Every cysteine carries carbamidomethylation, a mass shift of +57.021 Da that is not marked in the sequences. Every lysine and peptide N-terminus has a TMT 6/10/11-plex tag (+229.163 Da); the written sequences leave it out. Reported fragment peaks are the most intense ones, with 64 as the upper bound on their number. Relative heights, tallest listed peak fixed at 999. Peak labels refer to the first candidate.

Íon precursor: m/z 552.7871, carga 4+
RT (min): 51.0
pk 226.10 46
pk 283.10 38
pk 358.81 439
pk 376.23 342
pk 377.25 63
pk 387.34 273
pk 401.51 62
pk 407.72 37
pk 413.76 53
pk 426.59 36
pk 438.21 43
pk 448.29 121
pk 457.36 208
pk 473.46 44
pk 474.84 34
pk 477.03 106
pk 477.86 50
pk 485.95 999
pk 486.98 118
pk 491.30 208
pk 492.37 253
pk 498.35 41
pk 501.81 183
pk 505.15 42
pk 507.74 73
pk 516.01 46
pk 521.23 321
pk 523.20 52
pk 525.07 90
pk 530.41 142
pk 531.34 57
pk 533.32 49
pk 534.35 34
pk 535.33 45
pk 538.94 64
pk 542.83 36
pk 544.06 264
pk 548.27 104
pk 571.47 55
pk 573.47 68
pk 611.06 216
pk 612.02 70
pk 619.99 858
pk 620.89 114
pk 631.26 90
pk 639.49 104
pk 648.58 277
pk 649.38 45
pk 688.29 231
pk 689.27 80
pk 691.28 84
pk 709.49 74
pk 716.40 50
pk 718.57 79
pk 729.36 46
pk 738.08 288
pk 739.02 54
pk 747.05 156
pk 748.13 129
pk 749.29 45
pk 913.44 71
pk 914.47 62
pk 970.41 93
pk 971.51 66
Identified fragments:
376.23  y1
491.30  y2
548.27  y3
716.40  y5
358.81  y5^2
387.34  y6^2
571.47  y10^2
619.99  y11^2
648.58  y12^2
631.26  b4
688.29  b5
913.44  b7
457.36  b7^2
970.41  b8
747.05  b14^2
639.49  y12-H2O^2
738.08  b14-H2O^2
485.95  b8^2 or y8^2
377.25  y1 13C
689.27  b5 13C
Top hit: NGETGPQGPP[+15.9949]GPTGPAGDK
Assignment confidence: low, 50%
Competing matches: NGETGPQGPPGP[+15.9949]TGPAGDK [very low, 15%]
The doubt is over which residue is modified.
Measured neutral mass: 2207.119 Da

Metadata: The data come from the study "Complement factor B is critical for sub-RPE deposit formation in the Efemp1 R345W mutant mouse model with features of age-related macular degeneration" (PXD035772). The biological source of the sample is Mus musculus. For digestion, trypsin was used. The instrument in this experiment was Orbitrap Fusion Lumos; ions were fragmented by CID. MS2 resolution: low (0.5 m/z tolerance).